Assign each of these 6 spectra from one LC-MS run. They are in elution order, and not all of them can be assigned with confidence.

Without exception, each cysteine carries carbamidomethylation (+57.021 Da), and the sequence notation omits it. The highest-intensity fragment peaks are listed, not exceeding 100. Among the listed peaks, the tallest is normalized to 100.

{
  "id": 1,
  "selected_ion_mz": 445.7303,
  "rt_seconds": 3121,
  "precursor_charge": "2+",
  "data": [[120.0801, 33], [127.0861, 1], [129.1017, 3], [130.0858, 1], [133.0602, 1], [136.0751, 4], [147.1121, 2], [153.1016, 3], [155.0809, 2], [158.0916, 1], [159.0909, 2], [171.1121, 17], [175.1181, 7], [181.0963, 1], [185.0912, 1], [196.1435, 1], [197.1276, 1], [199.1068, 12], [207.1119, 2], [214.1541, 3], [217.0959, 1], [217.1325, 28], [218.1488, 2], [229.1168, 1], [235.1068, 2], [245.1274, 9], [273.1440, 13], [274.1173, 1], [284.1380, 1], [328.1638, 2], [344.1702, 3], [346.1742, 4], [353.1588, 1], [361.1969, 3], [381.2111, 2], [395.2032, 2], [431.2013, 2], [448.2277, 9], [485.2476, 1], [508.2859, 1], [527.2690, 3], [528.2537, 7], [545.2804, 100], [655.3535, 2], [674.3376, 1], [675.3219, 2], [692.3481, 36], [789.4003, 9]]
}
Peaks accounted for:
  175.1181 y1 +R
  361.1969 y2 +W
  448.2277 y3 +S
  545.2804 y4 +P
  273.1440 y4^2
  692.3481 y5 +F
  789.4003 y6 +P
  395.2032 y6^2
  199.1068 b2 +TP
  346.1742 b3 +F
  158.0916 y1-NH3
  344.1702 y2-NH3
  431.2013 y3-NH3
  527.2690 y4-H2O
  528.2537 y4-NH3
  674.3376 y5-H2O
  675.3219 y5-NH3
  181.0963 b2-H2O
  328.1638 b3-H2O
  171.1121 a2
  185.0912 PS internal
  217.1325 PF-CO internal
  245.1274 PF internal
  274.1173 SW internal
  120.0801 imm. F
  159.0909 imm. W
First choice: TPFPSWR (almost certain)
Mods: none
Share of listed intensity explained: 89%
Protein: Protection of telomeres protein 1 (POT1, Q9NUX5)
Taxon: Homo sapiens

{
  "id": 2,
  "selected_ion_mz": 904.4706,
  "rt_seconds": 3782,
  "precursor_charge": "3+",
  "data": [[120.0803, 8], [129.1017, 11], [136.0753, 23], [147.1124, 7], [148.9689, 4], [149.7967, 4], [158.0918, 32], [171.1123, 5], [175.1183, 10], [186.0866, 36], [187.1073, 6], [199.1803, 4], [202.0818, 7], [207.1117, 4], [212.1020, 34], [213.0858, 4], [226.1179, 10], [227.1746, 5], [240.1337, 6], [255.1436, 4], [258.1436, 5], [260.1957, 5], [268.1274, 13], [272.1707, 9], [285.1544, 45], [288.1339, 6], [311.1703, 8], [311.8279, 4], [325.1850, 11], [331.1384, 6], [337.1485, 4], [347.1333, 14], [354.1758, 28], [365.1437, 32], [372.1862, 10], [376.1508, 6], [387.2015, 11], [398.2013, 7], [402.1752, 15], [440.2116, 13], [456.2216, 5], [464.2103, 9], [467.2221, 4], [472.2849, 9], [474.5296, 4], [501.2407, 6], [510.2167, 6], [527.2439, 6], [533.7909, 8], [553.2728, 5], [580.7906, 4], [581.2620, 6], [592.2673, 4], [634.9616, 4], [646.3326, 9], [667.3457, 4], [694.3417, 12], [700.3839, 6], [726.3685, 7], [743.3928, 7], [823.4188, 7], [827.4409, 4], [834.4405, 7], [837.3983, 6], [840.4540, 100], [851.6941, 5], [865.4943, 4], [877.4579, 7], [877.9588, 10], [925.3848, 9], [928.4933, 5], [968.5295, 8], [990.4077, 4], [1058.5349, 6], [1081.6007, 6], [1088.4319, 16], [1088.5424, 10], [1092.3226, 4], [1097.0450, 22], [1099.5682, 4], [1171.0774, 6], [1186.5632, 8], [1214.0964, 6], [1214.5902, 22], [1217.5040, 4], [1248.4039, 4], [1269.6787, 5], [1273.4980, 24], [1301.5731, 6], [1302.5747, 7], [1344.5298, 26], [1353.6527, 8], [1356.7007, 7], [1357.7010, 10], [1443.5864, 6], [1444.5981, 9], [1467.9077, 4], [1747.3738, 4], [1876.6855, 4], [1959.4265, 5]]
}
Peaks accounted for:
  147.1124 y1 +K
  260.1957 y2 +I
  840.4540 y8
  186.0866 b2 +NA
  285.1544 b3 +V
  372.1862 b4 +S
  129.1017 y1-H2O
  726.3685 y7-NH3
  268.1274 b3-NH3
  354.1758 b4-H2O
  501.2407 b5-H2O
  158.0918 a2
  240.1337 AVS-H2O internal
  258.1436 AVS internal
  311.1703 PNV internal
  325.1850 PNL internal
  398.2013 SPNV internal
  440.2116 PNLD internal
  527.2439 PNLDS internal
  581.2620 PPSNNA internal
  120.0803 imm. F
First choice: NAVSFPNLDSPNVSSTLKPPSNNAIK (highly likely)
Mods: none
Share of listed intensity explained: 36%
Protein: Protein NPAT (NPAT, Q14207)
Taxon: Homo sapiens

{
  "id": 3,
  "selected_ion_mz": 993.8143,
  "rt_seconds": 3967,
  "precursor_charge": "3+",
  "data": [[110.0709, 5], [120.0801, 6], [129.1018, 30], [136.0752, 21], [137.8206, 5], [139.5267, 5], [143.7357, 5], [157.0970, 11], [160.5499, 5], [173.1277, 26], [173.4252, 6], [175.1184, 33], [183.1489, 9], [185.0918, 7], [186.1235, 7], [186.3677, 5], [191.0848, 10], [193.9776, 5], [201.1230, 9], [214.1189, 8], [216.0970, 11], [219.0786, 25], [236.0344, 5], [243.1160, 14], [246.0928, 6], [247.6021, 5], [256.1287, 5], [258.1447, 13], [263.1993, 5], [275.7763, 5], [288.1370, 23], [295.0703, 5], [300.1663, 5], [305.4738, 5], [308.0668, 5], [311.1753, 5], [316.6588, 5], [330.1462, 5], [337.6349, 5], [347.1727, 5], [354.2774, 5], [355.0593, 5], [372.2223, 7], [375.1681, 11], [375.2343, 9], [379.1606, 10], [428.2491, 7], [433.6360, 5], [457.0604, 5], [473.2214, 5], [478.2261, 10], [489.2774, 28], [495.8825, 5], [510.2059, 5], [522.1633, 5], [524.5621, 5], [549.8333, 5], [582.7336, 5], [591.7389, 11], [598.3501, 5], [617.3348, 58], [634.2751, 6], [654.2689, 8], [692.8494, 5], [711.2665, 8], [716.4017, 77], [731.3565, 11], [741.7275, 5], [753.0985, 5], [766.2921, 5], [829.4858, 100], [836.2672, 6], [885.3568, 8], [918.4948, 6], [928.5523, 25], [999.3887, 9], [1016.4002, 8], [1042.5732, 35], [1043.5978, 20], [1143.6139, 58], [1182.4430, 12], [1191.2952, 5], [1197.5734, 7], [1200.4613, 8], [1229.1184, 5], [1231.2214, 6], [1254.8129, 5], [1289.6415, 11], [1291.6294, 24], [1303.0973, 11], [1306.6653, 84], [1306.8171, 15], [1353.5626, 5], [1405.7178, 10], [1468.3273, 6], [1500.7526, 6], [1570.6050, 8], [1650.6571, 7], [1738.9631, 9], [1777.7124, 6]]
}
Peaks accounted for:
  175.1184 y1 +R
  375.2343 y3 +SL
  489.2774 y4 +N
  617.3348 y5 +Q
  716.4017 y6 +V
  829.4858 y7 +L
  928.5523 y8 +V
  157.0970 b2 +GV
  288.1370 b3 +M
  375.1681 b4 +S
  1303.0973 b24^2
  300.1663 y5-H2O^2
  129.1018 a2
  347.1727 a4
  379.1606 YTN internal
  428.2491 TNVL internal
  478.2261 VYTN internal
  110.0709 imm. H
  136.0752 imm. Y
First choice: GVMSPDEYHSGVNNSVYTNVLVQNSLR (highly likely)
Mods: none
Share of listed intensity explained: 39%
Protein: Protein-glucosylgalactosylhydroxylysine glucosidase (PGGHG, Q32M88)
Taxon: Homo sapiens

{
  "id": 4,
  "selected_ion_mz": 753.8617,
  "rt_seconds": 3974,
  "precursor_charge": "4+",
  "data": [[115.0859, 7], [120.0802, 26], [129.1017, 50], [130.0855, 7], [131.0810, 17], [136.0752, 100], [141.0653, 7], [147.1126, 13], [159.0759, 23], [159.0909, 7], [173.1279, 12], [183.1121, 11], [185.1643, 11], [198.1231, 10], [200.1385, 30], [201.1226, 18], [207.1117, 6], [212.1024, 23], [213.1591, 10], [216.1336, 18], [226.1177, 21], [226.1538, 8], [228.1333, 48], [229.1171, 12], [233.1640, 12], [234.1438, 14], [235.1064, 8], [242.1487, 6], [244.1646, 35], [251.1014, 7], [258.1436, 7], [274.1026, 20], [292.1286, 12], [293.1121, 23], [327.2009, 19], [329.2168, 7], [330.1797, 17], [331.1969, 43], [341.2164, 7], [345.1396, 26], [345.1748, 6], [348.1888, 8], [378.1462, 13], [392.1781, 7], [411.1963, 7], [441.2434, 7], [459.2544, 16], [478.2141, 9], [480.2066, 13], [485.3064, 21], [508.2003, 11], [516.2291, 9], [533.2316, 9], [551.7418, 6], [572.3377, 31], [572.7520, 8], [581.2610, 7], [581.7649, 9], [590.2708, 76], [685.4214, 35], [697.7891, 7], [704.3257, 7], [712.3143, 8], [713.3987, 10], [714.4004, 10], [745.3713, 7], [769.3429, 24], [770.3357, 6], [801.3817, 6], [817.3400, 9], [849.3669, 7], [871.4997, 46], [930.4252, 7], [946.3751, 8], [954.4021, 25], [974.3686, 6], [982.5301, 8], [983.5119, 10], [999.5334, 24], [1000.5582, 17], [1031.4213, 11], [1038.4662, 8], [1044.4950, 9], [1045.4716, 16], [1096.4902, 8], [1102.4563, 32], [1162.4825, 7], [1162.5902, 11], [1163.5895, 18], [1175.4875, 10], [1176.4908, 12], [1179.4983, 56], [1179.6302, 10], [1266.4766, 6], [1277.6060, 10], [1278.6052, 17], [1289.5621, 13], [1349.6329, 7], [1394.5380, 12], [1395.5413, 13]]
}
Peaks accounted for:
  147.1126 y1 +K
  234.1438 y2 +S
  478.2141 y4 +DE
  712.3143 y6 +PH
  769.3429 y7 +G
  590.2708 y11^2
  226.1538 b2 +KP
  516.2291 b9^2
  551.7418 b10^2 +A
  697.7891 b12^2 +YE
  129.1017 y1-H2O
  130.0855 y1-NH3
  216.1336 y2-H2O
  345.1748 y3-H2O
  533.2316 y10-NH3^2
  581.2610 y11-H2O^2
  581.7649 y11-NH3^2
  327.2009 VLN internal
  341.2164 LNL internal
  392.1781 YEV internal
  411.1963 PQGQ internal
  136.0752 imm. Y
First choice: KPPMM[Oxidation]SIDDAYEVLNLPQGQGPHDESK (about even); else KPPM[Oxidation]MSIDDAYEVLNLPQGQGPHDESK (about even)
The doubt is over which residue is modified.
Protein: DnaJ homolog subfamily C member 13 (DNAJC13, O75165)
Taxon: Homo sapiens

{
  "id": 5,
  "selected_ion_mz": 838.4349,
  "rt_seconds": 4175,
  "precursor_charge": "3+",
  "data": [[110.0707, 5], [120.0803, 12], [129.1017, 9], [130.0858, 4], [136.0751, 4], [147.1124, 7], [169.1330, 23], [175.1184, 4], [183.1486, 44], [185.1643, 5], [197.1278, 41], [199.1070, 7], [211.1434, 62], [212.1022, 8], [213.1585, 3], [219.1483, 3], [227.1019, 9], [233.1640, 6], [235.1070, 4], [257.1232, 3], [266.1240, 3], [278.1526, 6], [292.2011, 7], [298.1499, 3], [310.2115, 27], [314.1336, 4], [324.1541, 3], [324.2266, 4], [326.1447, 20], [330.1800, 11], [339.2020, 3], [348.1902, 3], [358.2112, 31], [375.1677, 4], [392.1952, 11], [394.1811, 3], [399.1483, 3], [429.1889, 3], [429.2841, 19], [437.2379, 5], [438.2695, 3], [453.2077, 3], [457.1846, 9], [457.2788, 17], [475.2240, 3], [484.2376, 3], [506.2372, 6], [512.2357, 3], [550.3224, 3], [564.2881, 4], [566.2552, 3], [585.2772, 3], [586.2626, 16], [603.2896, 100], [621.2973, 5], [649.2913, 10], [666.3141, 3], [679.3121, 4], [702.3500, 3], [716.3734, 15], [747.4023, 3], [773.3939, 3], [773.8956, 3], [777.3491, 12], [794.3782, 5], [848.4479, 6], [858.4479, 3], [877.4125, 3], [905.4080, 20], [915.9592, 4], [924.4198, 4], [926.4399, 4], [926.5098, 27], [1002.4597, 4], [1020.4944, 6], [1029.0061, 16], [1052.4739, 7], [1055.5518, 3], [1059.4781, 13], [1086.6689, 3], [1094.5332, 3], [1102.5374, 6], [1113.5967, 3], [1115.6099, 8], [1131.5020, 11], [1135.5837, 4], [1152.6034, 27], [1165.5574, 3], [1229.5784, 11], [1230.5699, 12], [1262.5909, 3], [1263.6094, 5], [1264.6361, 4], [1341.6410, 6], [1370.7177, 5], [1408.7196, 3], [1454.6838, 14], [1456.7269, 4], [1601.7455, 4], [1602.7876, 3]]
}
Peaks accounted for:
  147.1124 y1 +K
  278.1526 y2 +M
  392.1952 y3 +N
  506.2372 y4 +N
  603.2896 y5 +P
  716.3734 y6 +L
  926.5098 y8 +PL
  1055.5518 y9 +E
  1152.6034 y10 +P
  1408.7196 y12 +QQ
  773.3939 y13^2 +H
  858.4479 y15^2 +GL
  915.9592 y16^2 +N[Deamidated]
  1029.0061 y18^2 +PE
  1102.5374 y19^2 +F
  197.1278 b2 +VP
  310.2115 b3 +L
  457.2788 b4 +F
  129.1017 y1-H2O
  130.0858 y1-NH3
  375.1677 y3-NH3
  586.2626 y5-NH3
  1135.5837 y10-NH3
  1020.4944 y18-NH3^2
  292.2011 b3-H2O
  169.1330 a2
  429.2841 a4
  183.1486 PL-CO internal
  199.1070 PE-CO internal
  211.1434 PL internal
  212.1022 PN internal
  227.1019 PE internal
  257.1232 QQ internal
  266.1240 HQ internal
  324.1541 PEP internal
  324.2266 PLL internal
  326.1447 PNN internal
  358.2112 PLF internal
  394.1811 HQQ internal
  399.1483 PEN[Deamidated]G internal
  437.2379 PEPL internal
  438.2695 LLPN internal
  457.1846 PNNM internal
  512.2357 PEN[Deamidated]GL internal
  550.3224 PEPLL internal
  649.2913 PEN[Deamidated]GLH internal
  110.0707 imm. H
  120.0803 imm. F
  773.8956 y13^2 iso1
First choice: VPLFPEN[Deamidated]GLHQQPEPLLPNNMK (almost certain)
Mods: deamidation on N7
Share of listed intensity explained: 71%
Protein: NEDD4-binding protein 1 (N4BP1, O75113)
Taxon: Homo sapiens

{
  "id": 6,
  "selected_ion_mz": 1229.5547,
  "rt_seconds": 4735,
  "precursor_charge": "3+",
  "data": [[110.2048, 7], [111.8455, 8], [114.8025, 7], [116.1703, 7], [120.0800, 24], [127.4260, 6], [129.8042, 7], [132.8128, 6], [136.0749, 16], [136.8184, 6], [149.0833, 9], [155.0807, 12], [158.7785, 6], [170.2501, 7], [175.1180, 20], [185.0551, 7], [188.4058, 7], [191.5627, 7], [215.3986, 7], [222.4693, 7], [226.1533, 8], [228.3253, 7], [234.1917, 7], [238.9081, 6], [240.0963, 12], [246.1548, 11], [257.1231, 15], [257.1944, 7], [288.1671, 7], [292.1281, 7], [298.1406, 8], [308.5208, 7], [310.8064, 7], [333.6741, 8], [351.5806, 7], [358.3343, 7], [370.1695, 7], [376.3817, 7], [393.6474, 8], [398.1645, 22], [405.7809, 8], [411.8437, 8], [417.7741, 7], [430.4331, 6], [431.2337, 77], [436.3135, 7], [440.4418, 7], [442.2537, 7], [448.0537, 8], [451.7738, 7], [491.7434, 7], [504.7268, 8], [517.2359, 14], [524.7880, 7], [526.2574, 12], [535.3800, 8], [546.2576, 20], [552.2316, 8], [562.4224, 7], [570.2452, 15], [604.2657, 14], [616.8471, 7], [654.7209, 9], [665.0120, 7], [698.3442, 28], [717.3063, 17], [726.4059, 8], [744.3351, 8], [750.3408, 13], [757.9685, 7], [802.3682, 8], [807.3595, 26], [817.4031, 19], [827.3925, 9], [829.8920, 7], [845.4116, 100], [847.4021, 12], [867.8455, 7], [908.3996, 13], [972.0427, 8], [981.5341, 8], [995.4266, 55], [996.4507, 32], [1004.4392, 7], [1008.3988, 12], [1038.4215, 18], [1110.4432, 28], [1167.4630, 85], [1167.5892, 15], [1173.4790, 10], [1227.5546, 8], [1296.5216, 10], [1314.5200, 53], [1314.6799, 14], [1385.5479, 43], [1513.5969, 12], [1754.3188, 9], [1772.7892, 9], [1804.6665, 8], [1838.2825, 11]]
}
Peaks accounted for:
  175.1180 y1 +R
  246.1548 y2 +A
  431.2337 y4 +GQ
  546.2576 y5 +D
  750.3408 y7 +GF
  807.3595 y8 +G
  226.1533 b2 +KP
  526.2574 b6
  698.3442 b8 +TA
  845.4116 b9 +F
  827.3925 b9-H2O
  802.3682 b18-NH3^2
  257.1231 GQA internal
  292.1281 GFS internal
  370.1695 PGTGG internal
  398.1645 PGAGD internal
  517.2359 PGTGGF internal
  120.0800 imm. F
  136.0749 imm. Y
First choice: KPGAGDTAFPGTGGFSATFDYQQAFGN[Deamidated]STGGFDGQAR (less likely); else KPGAGDTAFPGTGGFSATFDYQ[Deamidated]QAFGNSTGGFDGQAR (less likely); else KPGAGDTAFPGTGGFSATFDYQQ[Deamidated]AFGNSTGGFDGQAR (less likely); else KPGAGDTAFPGTGGFSATFDYQQAFGNSTGGFDGQAR isolated at M+1 (less likely)
Protein: RNA-binding protein 14 (RBM14, Q96PK6)
Taxon: Homo sapiens

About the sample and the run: Species: Homo sapiens. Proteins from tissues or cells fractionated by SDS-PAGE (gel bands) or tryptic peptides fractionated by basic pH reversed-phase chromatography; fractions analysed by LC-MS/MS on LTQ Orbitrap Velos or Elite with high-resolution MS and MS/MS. Experimental condition: clinical group: histologically normal; time: adult; material: CD8+ T cells; extract: basic reversed-phase peptide fractionation; method: basic reversed-phase fractionation, LTQ Orbitrap Elite; fraction: 20. The digesting enzyme was trypsin. MS/MS fragmentation: HCD.